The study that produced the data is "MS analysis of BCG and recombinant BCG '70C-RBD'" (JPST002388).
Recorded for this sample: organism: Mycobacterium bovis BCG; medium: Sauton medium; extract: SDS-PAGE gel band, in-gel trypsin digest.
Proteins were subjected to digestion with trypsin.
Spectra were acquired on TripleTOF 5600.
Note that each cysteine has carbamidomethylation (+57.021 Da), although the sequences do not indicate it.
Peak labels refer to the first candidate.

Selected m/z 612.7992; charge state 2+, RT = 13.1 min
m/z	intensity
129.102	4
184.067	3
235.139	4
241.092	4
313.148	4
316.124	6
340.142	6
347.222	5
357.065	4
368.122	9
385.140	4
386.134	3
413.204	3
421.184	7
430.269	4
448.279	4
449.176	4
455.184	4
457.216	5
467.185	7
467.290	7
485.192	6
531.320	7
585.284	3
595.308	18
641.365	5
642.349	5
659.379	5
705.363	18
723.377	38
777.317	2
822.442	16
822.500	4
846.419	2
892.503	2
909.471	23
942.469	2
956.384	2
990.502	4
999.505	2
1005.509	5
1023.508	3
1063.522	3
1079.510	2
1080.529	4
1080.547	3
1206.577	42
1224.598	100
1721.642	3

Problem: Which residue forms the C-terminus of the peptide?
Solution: Residue: lysine (K).

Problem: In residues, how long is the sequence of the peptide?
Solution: It has 12 residues.

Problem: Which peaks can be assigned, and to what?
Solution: y_3 +LSK = 347.222, y_4 +T = 448.279, y_5 +M[Oxidation] = 595.308, y_6 +Q = 723.377, y_7 +V = 822.442, y_8 +S = 909.471, y_9 +N = 1023.508, y_10 +G = 1080.529, b_4 = 316.124, b_8 = 777.317, y_1-H2O = 129.102, y_4-H2O = 430.269, y_6-H2O = 705.363, y_9-H2O = 1005.509, y_10-NH3 = 1063.522, b_5-H2O = 385.140, b_5-NH3 = 386.134, b_6-NH3 = 485.192

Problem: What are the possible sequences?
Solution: {"GSGNSVQM[Oxidation]TLSK": 0.99}

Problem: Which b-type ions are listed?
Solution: b4 and b8.

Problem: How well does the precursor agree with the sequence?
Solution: The calculated m/z is 612.7981, so the error is +1.8 ppm.

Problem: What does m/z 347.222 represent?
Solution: The peak at m/z 347.222 belongs to y_3, i.e. the last 3 residues (LSK), charge 1+.

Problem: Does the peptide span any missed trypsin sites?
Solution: None were missed.